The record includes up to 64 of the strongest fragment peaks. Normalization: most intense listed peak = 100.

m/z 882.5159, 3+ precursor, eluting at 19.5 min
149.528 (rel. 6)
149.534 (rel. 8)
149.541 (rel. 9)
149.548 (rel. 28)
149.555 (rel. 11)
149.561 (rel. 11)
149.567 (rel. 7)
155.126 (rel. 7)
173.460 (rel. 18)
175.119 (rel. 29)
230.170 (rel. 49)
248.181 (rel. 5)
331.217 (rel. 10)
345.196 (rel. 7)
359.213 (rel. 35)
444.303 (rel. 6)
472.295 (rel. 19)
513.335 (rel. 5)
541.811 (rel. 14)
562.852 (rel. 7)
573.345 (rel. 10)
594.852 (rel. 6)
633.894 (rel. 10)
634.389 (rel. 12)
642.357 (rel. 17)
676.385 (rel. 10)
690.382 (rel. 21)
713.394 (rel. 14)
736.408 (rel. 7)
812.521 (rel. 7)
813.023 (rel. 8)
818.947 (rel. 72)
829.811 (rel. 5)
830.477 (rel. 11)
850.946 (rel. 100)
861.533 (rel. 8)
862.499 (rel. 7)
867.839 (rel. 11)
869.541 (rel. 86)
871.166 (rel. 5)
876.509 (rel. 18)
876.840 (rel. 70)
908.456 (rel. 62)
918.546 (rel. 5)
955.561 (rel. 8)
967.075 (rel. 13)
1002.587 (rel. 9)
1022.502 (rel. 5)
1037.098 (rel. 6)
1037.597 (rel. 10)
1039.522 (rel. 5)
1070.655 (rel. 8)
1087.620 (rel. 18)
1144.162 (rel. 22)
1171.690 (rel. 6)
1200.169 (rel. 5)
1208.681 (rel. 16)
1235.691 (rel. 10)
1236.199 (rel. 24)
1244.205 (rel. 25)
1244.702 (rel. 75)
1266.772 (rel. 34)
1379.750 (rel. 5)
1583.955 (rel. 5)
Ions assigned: 175.119 (y1), 642.357 (y5), 713.394 (y6), 1070.655 (y7), 1266.772 (y9), 633.894 (y9^2), 812.521 (y10^2), 869.541 (y11^2), 955.561 (y13^2), 1037.098 (y14^2), 1087.620 (y15^2), 1144.162 (y16^2), 359.213 (b1), 472.295 (b2), 573.345 (b3), 736.408 (b4), 908.456 (b6), 1022.502 (b7), 1379.750 (b8), 690.382 (b8^2), 967.075 (b11^2), 1002.587 (b12^2), 1171.690 (b15^2), 1236.199 (b16^2), 918.546 (y12-17^2), 331.217 (a1), 444.303 (a2), 876.509 (prec-18^3), 876.840 (prec-17^3), 230.170 (intact tag), 813.023 (y10^2+i), 1037.597 (y14^2+i)
Match: [TMT6plex]-EITYGN[Deamidated]NK[TMT6plex]PVK[TMT6plex]APLQER
Confidence: high, 99%
Close rivals: nothing close
Calculated mass: 2644.5157 Da
Bond coverage: 12 of 16
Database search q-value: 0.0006
Source protein: Acrosin (ACR, P10323)
Protein positions: 107-123
Taxon: Homo sapiens

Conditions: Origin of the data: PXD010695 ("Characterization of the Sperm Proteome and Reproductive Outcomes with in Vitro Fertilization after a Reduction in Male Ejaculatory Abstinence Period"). The origin of the sample is Homo sapiens. Proteins were proteolysed with trypsin. The peptide ions were fragmented by HCD; the mass spectrometer was Orbitrap Fusion.